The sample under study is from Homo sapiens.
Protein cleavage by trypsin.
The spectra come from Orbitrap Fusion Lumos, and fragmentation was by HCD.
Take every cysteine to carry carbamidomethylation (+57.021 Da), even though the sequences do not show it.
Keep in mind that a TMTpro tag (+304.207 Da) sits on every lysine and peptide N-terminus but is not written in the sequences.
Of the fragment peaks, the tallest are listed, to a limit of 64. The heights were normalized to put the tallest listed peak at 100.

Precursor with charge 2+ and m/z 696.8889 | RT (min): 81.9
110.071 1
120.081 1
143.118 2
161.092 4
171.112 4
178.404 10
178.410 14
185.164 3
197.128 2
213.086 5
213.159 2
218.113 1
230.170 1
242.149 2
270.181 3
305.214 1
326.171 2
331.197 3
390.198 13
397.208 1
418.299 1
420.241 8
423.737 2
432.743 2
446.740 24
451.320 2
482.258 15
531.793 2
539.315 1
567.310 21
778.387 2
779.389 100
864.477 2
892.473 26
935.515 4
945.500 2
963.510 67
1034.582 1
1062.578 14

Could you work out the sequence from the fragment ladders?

From precursor m/z 696.8889 and charge 2+, the neutral mass comes to 1391.763 Da.

The y series goes from the C-terminus, and its starting value is water plus a proton (19.018):
y2 161.092: +142.074 = a mass that would fit A + A
y3 218.113: +57.021 = G
y4 331.197: +113.084 = L/I
Last y -> MH+ (whole peptide): 1061.57 = a gap of unknown composition

b-ion ladder, read starting at the N-terminus, from a single proton (1.007):
b1 420.241: +419.234 = D with the terminal +304.21
b2 567.310: +147.069 = F
b4 779.389: +212.079 = a gap (could be D + P, in either order)
b5 892.473: +113.084 = L/I
b6 963.510: +71.037 = A
b7 1062.578: +99.068 = V

These singly charged ions give only part of the sequence: DF<212.079>LAVLG<142.074>. Leu and Ile weigh the same, so both are written L.

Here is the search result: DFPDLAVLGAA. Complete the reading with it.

212.079: PD, 212.080 by calculation
142.074: AA, 142.074 by calculation
Total: 1391.762 Da calculated, 1391.763 Da from the precursor.

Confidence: very strong
Peak assignments: 120.081 Imm-F; 143.118 int. AV-CO; 161.092 y2; 171.112 int. AV; 185.164 int. VL-CO; 213.086 int. PD; 213.159 int. VL; 218.113 y3; 242.149 int. LGA; 270.181 int. VLG; 305.214 cleaved tag; 326.171 int. PDL; 331.197 y4; 397.208 int. PDLA; 420.241 b1; 539.315 a2; 567.310 b2; 779.389 b4; 864.477 a5; 892.473 b5; 935.515 a6; 945.500 b6-H2O; 963.510 b6; 1034.582 a7; 1062.578 b7